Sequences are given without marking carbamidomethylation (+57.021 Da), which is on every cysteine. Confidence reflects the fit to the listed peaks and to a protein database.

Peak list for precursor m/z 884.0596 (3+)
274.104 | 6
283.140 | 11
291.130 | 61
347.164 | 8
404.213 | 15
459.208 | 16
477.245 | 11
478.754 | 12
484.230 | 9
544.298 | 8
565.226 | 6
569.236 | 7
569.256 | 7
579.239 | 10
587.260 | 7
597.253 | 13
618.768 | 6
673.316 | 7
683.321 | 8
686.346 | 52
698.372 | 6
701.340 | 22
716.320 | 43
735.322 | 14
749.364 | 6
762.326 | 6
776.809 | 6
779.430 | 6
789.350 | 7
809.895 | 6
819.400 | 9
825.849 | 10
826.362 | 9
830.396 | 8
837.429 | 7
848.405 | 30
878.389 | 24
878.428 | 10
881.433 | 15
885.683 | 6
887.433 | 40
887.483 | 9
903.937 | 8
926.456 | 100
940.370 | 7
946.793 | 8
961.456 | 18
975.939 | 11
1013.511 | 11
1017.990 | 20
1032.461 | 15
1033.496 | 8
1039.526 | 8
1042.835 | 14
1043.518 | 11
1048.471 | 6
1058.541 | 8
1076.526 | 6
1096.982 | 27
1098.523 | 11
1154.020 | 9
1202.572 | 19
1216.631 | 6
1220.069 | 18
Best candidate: GADTLENWLCM(ox)NEFPATSIHGDR
P(correct): 0.90
Lower-ranked matches: none
Mods: oxidation on M11; Formula: C112H168N32O39S2; Theoretical neutral mass: 2649.1588 Da; Share of listed intensity explained: 13%; Precursor neutral mass: 2649.157 Da; Order not shown by the fragments: G1-L5, N7-L9, C10-F14, P15-I19, G21-R23
Marked peaks:
347.16  y(3)
477.25  y(9)^2+
484.23  y(4)
569.26  b(6)-H2O
587.26  b(6)
825.85  y(14)^2+
878.39  precursor-NH3^3+
1032.46  y(17)^2+
1096.98  y(18)^2+

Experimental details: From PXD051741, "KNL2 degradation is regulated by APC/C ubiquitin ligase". The sample under study is from Arabidopsis thaliana. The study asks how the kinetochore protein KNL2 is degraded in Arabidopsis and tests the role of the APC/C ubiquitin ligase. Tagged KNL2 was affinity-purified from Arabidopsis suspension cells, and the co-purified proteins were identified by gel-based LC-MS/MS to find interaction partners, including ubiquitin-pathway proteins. Sample details: extract: IgG bead affinity purification, in-gel tryptic digest. Proteins were subjected to digestion with trypsin. Acquisition instrument: maXis.